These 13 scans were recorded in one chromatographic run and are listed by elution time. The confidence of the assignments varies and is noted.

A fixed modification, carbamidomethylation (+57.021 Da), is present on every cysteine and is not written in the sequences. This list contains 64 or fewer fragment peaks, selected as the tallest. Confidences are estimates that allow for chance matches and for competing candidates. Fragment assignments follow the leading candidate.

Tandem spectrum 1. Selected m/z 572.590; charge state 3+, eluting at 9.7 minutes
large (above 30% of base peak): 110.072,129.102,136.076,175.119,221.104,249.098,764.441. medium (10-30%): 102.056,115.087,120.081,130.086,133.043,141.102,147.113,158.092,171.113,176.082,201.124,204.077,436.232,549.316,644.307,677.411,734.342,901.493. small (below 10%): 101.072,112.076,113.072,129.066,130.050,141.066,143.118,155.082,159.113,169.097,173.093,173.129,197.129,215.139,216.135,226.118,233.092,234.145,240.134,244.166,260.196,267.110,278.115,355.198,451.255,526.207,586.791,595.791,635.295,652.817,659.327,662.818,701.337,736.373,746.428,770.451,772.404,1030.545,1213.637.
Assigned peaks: {"110.072": "immonium H", "249.098": "b2", "221.104": "a2", "136.076": "immonium Y", "175.119": "y1", "764.441": "y6", "549.316": "y4", "120.081": "immonium F", "436.232": "y3", "677.411": "y5", "102.056": "immonium E", "133.043": "immonium C(cam)", "734.342": "y11++", "158.092": "y1-NH3", "101.072": "immonium Q", "746.428": "y6-H2O", "278.115": "internal YN", "267.110": "internal EH", "595.791": "y9++", "652.817": "y10++", "586.791": "y9-H2O++", "451.255": "y7++", "526.207": "b4", "216.135": "internal SK", "1030.545": "y8"}
Putative peptide: (pyro)-QHYNCEHSKINFR (90%)
Theoretical neutral mass: 1714.7634 Da | Matched intensity: 62% | Cleavages seen: 10 of 12 | Protein: Serpin H1 (SERPINH1, P50454) | Residues: 152-164 | Species: Homo sapiens | Measured neutral mass: 1714.748 Da

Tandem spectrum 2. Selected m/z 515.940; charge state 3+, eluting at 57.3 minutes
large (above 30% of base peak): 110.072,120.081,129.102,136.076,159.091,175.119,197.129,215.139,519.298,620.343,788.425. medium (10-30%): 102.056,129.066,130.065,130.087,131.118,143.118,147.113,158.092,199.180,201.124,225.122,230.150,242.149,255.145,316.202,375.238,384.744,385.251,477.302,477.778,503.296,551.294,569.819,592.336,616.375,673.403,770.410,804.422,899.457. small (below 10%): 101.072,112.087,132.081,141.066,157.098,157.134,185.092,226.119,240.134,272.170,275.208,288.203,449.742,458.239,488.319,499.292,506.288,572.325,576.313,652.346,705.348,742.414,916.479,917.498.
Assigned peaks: {"175.119": "y1", "620.343": "y11-CH4SO++", "215.139": "a2", "519.298": "y9-CH4SO++", "384.744": "y6++", "477.778": "y8++", "551.294": "y9++", "158.092": "y1-NH3", "225.122": "b2-H2O", "385.251": "y3", "102.056": "a1", "255.145": "y2-NH3", "499.292": "y4", "272.170": "y2", "112.087": "immonium R-NH3", "652.346": "y11++"}
Putative peptide: EITTM(ox)ADRINLPR (99%)
Theoretical neutral mass: 1544.7981 Da | Matched intensity: 26% | Cleavages seen: 8 of 12 | Protein: Transcription initiation factor IIB (GTF2B, Q00403) | Residues: 120-132 | Species: Homo sapiens | Measured neutral mass: 1544.798 Da

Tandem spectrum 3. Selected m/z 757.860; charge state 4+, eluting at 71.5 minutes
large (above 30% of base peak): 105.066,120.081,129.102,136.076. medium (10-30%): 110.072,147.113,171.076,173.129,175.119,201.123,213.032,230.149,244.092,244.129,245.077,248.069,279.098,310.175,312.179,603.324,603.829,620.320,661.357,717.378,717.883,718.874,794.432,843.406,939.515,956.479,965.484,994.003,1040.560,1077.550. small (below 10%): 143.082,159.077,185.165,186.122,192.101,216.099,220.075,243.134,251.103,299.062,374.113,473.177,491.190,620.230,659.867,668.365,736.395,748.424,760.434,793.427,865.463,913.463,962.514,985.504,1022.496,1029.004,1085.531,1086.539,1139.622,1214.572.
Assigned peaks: {"129.102": "y1-H2O", "136.076": "immonium Y", "120.081": "immonium F", "1040.560": "y9", "248.069": "b2", "310.175": "y2", "956.479": "y18-H2O++", "147.113": "y1", "244.129": "internal SGV", "994.003": "y19++", "939.515": "y8", "965.484": "y18++", "985.504": "y19-NH3++", "865.463": "y7-NH3", "1139.622": "y10", "473.177": "b5-H2O", "620.230": "b6", "374.113": "b4-H2O", "913.463": "y17-NH3++", "491.190": "b5", "668.365": "y5", "1029.004": "y20-NH3++", "220.075": "a2"}
Putative peptide: SCSGVEFSTSGSSNTDTGKVTGTLETKYK (90%)
Theoretical neutral mass: 3027.3979 Da | Matched intensity: 46% | Cleavages seen: 11 of 28 | Protein: Non-selective voltage-gated ion channel VDAC2 (VDAC2, P45880) | Residues: 46-74 | Species: Homo sapiens | Measured neutral mass: 3027.411 Da

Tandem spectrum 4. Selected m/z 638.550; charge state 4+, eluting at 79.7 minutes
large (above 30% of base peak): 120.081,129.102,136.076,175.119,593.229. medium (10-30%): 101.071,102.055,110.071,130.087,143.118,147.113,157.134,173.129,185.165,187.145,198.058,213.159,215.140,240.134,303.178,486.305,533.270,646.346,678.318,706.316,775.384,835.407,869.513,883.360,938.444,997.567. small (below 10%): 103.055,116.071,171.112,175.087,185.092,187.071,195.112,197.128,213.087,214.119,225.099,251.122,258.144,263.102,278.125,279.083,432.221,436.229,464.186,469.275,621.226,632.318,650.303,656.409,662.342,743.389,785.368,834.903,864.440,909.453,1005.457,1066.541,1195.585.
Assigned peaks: {"120.081": "immonium F", "136.076": "immonium Y", "175.119": "y1", "110.071": "immonium H", "533.270": "y4", "938.444": "y7", "303.178": "y2", "646.346": "y5", "102.055": "immonium E", "775.384": "y6", "835.407": "y13++ M+1", "101.071": "immonium Q", "834.903": "y13++", "1195.585": "y9", "1066.541": "y8", "432.221": "y3", "662.342": "y10++"}
Putative peptide: (ac)-HQEGEIFDTEKEKYEITEQR (90%)
Theoretical neutral mass: 2550.1874 Da | Matched intensity: 40% | Cleavages seen: 11 of 19 | Protein: Large ribosomal subunit protein eL6 (RPL6, Q02878) | Residues: 227-246 | Species: Homo sapiens | Measured neutral mass: 2550.171 Da

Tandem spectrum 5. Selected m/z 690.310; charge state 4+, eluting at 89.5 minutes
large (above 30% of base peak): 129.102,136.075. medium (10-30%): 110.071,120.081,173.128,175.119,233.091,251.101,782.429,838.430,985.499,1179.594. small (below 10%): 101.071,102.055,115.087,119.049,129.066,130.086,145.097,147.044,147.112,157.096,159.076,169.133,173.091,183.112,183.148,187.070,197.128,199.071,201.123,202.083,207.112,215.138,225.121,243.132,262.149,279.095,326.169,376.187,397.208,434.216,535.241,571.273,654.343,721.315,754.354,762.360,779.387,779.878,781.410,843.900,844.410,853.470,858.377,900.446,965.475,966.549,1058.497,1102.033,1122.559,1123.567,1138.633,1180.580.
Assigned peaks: {"136.075": "immonium Y", "838.430": "y7", "251.101": "a2", "110.071": "immonium H", "175.119": "y1", "120.081": "immonium F", "985.499": "y8", "1179.594": "y10", "279.095": "b2", "781.410": "y6", "215.138": "internal EL-CO", "571.273": "y4", "102.055": "immonium E", "434.216": "y3", "900.446": "y15++", "779.387": "y13++", "843.900": "y14++", "187.070": "internal GE", "654.343": "y11++", "243.132": "internal EL", "159.076": "internal GE-CO", "1123.567": "y9 M+1", "1122.559": "y9", "225.121": "internal EL-H2O"}
Putative peptide: YDYN(deam)SGEELESYKGHFGPIHCVR (95%)
Theoretical neutral mass: 2757.2129 Da | Matched intensity: 56% | Cleavages seen: 13 of 22 | Protein: Serine-threonine kinase receptor-associated protein (STRAP, Q9Y3F4) | Residues: 250-272 | Species: Homo sapiens | Measured neutral mass: 2757.211 Da

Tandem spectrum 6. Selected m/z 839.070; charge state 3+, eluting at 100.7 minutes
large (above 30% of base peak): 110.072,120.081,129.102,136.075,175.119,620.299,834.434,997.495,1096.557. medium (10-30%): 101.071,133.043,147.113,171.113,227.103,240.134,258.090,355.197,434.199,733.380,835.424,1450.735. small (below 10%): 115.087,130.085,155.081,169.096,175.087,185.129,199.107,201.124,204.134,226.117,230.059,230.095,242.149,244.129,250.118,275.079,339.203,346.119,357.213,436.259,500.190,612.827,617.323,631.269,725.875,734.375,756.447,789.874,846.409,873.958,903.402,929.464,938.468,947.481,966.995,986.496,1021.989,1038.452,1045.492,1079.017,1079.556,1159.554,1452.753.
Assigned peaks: {"997.495": "y9", "175.119": "y1", "834.434": "y8", "120.081": "immonium F", "1096.557": "y10", "620.299": "y6", "136.075": "immonium Y", "227.103": "internal PE", "171.113": "a2", "133.043": "immonium C(cam)", "1450.735": "y13", "355.197": "internal PEK", "101.071": "immonium Q", "258.090": "internal PC", "733.380": "y7", "434.199": "y4", "199.107": "b2", "725.875": "y13++", "244.129": "internal VSG", "612.827": "y11++", "226.117": "internal QP", "357.213": "internal EKV", "339.203": "internal EKV-H2O", "275.079": "internal CN", "230.095": "internal PC-CO", "500.190": "internal PCNAG", "201.124": "internal LS", "346.119": "internal CNA"}
Putative peptide: TPCNAGTFSQPEKVYTLSVSGDR isolated at M+1 (55%); else TPCNAGTFSQ(deam)PEKVYTLSVSGDR (30%); else TPCN(deam)AGTFSQPEKVYTLSVSGDR (5%)
Protein: Mitotic checkpoint protein BUB3 (BUB3, O43684) | Residues: 127-149 | Species: Homo sapiens | Measured neutral mass: 2514.188 Da (M+1 peak)

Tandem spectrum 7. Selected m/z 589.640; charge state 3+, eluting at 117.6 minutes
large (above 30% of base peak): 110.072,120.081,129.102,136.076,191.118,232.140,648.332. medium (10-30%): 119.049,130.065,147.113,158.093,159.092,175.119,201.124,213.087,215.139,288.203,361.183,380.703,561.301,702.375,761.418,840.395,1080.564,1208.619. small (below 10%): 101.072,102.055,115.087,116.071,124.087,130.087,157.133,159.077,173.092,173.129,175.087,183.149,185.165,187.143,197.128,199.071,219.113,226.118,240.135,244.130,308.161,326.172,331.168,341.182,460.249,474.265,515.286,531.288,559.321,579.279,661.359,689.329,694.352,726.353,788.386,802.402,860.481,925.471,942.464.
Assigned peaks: {"120.081": "immonium F", "136.076": "immonium Y", "191.118": "a2", "648.332": "y6", "232.140": "y2", "175.119": "y1", "761.418": "y7", "561.301": "y5", "1080.564": "y10", "158.093": "y1-NH3", "201.124": "internal LS", "1208.619": "y11", "213.087": "internal PN(deam)", "361.183": "y3", "102.055": "immonium E", "341.182": "internal PN(deam)K", "860.481": "y8", "219.113": "b2", "173.129": "internal LS-CO", "244.130": "internal N(deam)K", "474.265": "y4", "689.329": "internal PN(deam)KQGY", "788.386": "b15-NH3++", "726.353": "b7-H2O", "101.072": "immonium Q"}
Putative peptide: AFPN(deam)KQGYVLSSIEGR (85%); else AFPNKQ(deam)GYVLSSIEGR (10%)
The site of the modification is ambiguous.
Theoretical neutral mass: 1765.8999 Da | Matched intensity: 57% | Cleavages seen: 11 of 15 | Protein: Mitotic checkpoint protein BUB3 (BUB3, O43684) | Residues: 187-202 | Species: Homo sapiens | Measured neutral mass: 1765.898 Da

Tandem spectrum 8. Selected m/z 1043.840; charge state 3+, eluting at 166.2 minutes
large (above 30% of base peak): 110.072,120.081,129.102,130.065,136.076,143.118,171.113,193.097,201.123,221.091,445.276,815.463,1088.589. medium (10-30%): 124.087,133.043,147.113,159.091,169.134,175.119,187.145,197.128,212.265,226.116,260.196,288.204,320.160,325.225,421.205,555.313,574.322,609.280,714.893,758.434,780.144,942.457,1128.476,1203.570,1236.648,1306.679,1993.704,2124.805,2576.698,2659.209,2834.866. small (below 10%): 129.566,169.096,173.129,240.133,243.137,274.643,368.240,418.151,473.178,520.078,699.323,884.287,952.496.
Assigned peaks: {"129.102": "y1-H2O", "815.463": "y8", "136.076": "immonium Y", "221.091": "b2", "193.097": "a2", "120.081": "immonium F", "445.276": "y4", "201.123": "internal VT", "1088.589": "y11", "159.091": "immonium W", "147.113": "y1", "574.322": "y5", "1306.679": "y13", "758.434": "y7", "197.128": "internal PV", "260.196": "y2", "169.134": "internal PV-CO", "421.205": "b4", "133.043": "immonium C(cam)", "320.160": "b3", "325.225": "internal PVK", "418.151": "internal CWA", "173.129": "internal VT-CO"}
Putative peptide: GYVTPVKNQGQCGSCWAFSSVGALEGQLK isolated at M+1 (90%)
Theoretical neutral mass: 3127.4855 Da | Matched intensity: 60% | Cleavages seen: 11 of 28 | Protein: Cathepsin K (CTSK, P43235) | Residues: 125-153 | Species: Homo sapiens | Measured neutral mass: 3128.498 Da (M+1 peak)

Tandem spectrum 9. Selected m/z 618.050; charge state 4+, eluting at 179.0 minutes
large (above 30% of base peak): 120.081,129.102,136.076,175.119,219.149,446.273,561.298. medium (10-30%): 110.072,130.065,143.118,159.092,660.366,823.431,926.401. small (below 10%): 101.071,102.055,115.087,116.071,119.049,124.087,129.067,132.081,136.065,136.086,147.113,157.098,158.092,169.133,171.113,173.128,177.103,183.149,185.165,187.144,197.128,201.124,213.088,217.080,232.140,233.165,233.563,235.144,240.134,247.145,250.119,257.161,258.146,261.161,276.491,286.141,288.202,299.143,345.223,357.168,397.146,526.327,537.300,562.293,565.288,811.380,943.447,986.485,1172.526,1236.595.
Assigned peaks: {"120.081": "immonium F", "136.076": "immonium Y", "219.149": "a2", "561.298": "y5", "175.119": "y1", "446.273": "y4", "110.072": "immonium H", "660.366": "y6", "823.431": "y7", "143.118": "internal GL-CO", "247.145": "b2", "1172.526": "b11", "397.146": "internal HSGD", "169.133": "internal PV-CO", "286.141": "internal DGL", "197.128": "internal PV", "171.113": "internal GL", "158.092": "y1-NH3", "345.223": "y3", "986.485": "y8", "217.080": "internal DT", "213.088": "internal DP", "257.161": "y2-NH3"}
Putative peptide: FVDGLMIHSGDPVN(deam)YYVDTAVR (85%); else FVDGLMIHSGDPVNYYVDTAVR isolated at M+1 (5%)
Either deamidation, or the instrument picked a heavier isotope.
Theoretical neutral mass: 2468.1682 Da | Matched intensity: 66% | Cleavages seen: 9 of 21 | Protein: Small ribosomal subunit protein uS3 (RPS3, P23396) | Residues: 152-173 | Species: Homo sapiens | Measured neutral mass: 2468.171 Da

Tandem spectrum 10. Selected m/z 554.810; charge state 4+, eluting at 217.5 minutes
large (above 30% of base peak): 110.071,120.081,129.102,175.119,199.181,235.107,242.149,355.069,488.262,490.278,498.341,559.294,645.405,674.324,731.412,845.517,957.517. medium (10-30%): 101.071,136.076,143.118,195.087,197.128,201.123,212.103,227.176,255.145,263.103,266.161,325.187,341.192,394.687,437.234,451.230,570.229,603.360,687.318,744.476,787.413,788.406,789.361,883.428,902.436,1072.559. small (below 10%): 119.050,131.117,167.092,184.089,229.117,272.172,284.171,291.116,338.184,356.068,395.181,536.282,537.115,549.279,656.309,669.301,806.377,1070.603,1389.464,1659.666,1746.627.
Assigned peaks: {"120.081": "immonium F", "199.181": "a2", "110.071": "immonium H", "674.324": "y6", "957.517": "y9", "129.102": "y1-H2O", "559.294": "y5", "488.262": "y4", "227.176": "b2", "787.413": "y7", "341.192": "y3", "101.071": "immonium Q", "266.161": "y2-H2O", "325.187": "internal PNI", "1070.603": "y10", "284.171": "y2", "656.309": "y6-H2O", "338.184": "internal LSH"}
Putative peptide: LLQELSHPNIIGLLDAFGHK isolated at M+1 (50%); else LLQELSHPN(deam)IIGLLDAFGHK (20%); else LLQ(deam)ELSHPNIIGLLDAFGHK (15%)
Protein: Cyclin-dependent kinase 7 (CDK7, P50613) | Residues: 65-84 | Species: Homo sapiens | Measured neutral mass: 2215.211 Da (M+1 peak)

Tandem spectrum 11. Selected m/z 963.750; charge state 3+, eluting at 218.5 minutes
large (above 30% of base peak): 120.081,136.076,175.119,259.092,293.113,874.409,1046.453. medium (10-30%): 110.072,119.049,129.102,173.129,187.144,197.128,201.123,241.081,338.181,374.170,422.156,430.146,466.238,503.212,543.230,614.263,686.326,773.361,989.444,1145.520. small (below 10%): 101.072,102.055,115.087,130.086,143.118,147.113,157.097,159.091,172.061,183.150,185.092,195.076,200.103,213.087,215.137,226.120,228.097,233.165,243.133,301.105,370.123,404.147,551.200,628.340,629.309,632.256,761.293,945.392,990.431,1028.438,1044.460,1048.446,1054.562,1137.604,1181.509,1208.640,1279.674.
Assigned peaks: {"136.076": "immonium Y", "1046.453": "y9", "259.092": "internal EE", "293.113": "internal YE", "874.409": "y7", "175.119": "y1", "129.102": "internal VG-CO", "422.156": "internal YEE", "686.326": "y5", "374.170": "b3-NH3", "1145.520": "y10", "773.361": "y6", "241.081": "internal EE-H2O", "503.212": "b4-NH3", "989.444": "y8", "466.238": "y3", "201.123": "internal SL", "173.129": "internal SL-CO", "404.147": "internal YEE-H2O", "632.256": "b5-NH3", "102.055": "immonium E", "629.309": "y4", "551.200": "internal YEEE", "761.293": "b6-NH3", "243.133": "internal LE", "101.072": "a1", "1028.438": "y9-H2O", "157.097": "internal VG"}
Putative peptide: QVYEEEYGSSLEDDVVGDTSGYYQR isolated at M+1 (55%); else Q(deam)VYEEEYGSSLEDDVVGDTSGYYQR (35%)
Either deamidation, or the instrument picked a heavier isotope.
Protein: Annexin A5 (ANXA5, P08758) | Residues: 127-151 | Species: Homo sapiens | Measured neutral mass: 2888.228 Da (M+1 peak)

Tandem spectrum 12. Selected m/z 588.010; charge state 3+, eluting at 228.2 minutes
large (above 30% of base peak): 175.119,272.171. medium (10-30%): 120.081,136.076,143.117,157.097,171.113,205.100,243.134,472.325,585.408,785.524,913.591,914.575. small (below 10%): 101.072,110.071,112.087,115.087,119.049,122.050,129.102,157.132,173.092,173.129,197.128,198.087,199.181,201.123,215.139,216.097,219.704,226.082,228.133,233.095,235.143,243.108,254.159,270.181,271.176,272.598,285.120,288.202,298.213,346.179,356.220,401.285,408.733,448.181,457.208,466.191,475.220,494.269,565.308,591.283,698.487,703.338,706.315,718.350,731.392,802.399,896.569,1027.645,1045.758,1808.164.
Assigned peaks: {"175.119": "y1", "143.117": "a2", "585.408": "y5", "472.325": "y4", "171.113": "b2", "136.076": "immonium Y", "785.524": "y7", "914.575": "y8", "401.285": "y3", "270.181": "b3", "271.176": "y2-NH3", "288.202": "y2", "698.487": "y6", "466.191": "internal YSNT", "1027.645": "y9", "112.087": "immonium R-NH3", "298.213": "internal IIA"}
Putative peptide: AVVYSNTIQ(deam)SIIAIIR (75%); else AVVYSN(deam)TIQSIIAIIR (20%)
The site of the modification is ambiguous.
Protein: Guanine nucleotide-binding protein G(i) subunit alpha-1 (GNAI1, P63096) | Residues: 71-86 | Species: Homo sapiens | Measured neutral mass: 1761.008 Da

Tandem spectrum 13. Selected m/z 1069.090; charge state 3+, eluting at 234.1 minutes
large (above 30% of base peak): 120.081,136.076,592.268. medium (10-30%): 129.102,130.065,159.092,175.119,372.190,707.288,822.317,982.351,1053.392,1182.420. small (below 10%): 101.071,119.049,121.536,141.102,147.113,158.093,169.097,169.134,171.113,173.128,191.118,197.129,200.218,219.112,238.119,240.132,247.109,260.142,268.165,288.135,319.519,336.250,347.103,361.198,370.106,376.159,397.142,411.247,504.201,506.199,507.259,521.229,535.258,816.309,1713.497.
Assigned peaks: {"136.076": "immonium Y", "120.081": "immonium F", "592.268": "y4", "159.092": "immonium W", "1053.392": "y8", "175.119": "y1", "1182.420": "y9", "372.190": "b3-NH3", "822.317": "y6", "707.288": "y5", "982.351": "y7", "288.135": "internal TW", "535.258": "b4-NH3", "361.198": "y2", "521.229": "y3", "101.071": "a1", "504.201": "y3-NH3", "158.093": "y1-NH3", "347.103": "internal GCE"}
Putative peptide: QFLYGGCEGNANN(deam)FYTWEACDDACWR (20%); else Q(deam)FLYGGCEGNANNFYTWEACDDACWR (20%); else QFLYGGCEGNAN(deam)NFYTWEACDDACWR (20%); else QFLYGGCEGN(deam)ANNFYTWEACDDACWR (20%)
The site of the modification is ambiguous.
Measured neutral mass: 3204.248 Da

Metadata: Species of origin: Homo sapiens. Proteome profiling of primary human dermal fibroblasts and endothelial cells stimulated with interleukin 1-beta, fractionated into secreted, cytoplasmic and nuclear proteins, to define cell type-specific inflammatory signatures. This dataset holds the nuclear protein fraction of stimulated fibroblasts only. Interleukin 1-beta stimulated fibroblasts fractionated into nuclear proteins; bottom-up digestion, data-dependent LC-MS/MS on a Q Exactive Orbitrap, MaxQuant label-free quantification. The sample: material: fibroblast cells; treatment: interleukin 1-beta; extract: nuclear protein fraction; method: data-dependent LC-MS/MS, Q Exactive, label-free. The protein sample was treated with trypsin for digestion. How were the ions fragmented? By HCD.